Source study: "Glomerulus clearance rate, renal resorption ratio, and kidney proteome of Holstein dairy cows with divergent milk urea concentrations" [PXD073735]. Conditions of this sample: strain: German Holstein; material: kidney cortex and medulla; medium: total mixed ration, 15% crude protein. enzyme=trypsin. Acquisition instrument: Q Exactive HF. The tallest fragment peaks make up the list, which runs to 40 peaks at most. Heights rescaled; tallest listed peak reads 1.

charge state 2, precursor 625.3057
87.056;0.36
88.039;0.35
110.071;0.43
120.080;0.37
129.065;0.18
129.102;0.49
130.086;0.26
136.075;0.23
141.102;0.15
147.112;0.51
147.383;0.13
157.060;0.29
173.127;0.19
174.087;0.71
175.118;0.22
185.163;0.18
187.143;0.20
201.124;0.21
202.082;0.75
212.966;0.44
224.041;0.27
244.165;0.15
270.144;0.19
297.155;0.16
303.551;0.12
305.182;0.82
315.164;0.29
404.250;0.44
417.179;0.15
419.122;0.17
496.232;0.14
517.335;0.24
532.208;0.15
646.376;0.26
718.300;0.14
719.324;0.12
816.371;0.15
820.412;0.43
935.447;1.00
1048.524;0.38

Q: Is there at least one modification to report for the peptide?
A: Yes; propionamide on C5.

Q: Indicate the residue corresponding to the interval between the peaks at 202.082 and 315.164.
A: The residue matching the gap of 113.082 is leucine or isoleucine (L/I), residue mass 113.084.

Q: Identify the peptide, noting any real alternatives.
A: {"NSLDC[Propionamide]EIVSAK": "99%"}

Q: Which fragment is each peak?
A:
87.056: a1
88.039: D immonium
129.102: y1-H2O
130.086: y1-NH3
147.112: y1
174.087: a2
201.124: y2-NH3
202.082: b2
297.155: b3-H2O
305.182: y3
315.164: b3
404.250: y4
417.179: int. C[Propionamide]EI
419.122: int. DC[Propionamide]E
517.335: y5
532.208: int. LDC[Propionamide]E
646.376: y6
820.412: y7
935.447: y8
1048.524: y9